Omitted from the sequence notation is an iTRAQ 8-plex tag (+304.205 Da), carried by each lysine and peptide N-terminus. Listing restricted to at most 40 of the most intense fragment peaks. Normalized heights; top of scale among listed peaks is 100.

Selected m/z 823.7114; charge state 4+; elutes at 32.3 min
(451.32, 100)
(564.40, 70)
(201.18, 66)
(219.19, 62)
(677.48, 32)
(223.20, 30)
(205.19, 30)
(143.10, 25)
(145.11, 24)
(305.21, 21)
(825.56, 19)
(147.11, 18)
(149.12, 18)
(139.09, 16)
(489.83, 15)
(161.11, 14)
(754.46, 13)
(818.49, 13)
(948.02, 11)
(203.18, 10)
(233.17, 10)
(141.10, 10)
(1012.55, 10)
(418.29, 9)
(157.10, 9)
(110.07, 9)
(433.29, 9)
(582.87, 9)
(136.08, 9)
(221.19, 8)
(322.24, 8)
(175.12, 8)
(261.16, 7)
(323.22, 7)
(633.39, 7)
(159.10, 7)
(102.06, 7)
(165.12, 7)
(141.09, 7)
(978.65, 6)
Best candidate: KQIWTLEQSGDESSGNVFLLK 0.99
PTMs: only the fixed ones
Monoisotopic mass: 3290.8279 Da
Precursor error: -3.5 ppm
Explained intensity: 42%
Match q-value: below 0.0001
From protein: Fascin (A0A3Q1G616)
Stretches of unproven order: K1-Q2, L6-E7, S9-D11, S13-F18
Identified fragments: y1 451.32, y2 564.40, y3 677.48, tag ion 305.21, b3^2 489.83, b7^2 754.46, b8^2 818.49, b11^2 948.02, b12^2 1012.55, b2^2 433.29, b4^2 582.87, b5^2 633.39, Imm-E 102.06, b3 978.65

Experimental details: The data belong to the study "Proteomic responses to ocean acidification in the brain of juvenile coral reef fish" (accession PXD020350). The material is from Acanthochromis polyacanthus. The sample was digested using trypsin. Measured on Q Exactive HF.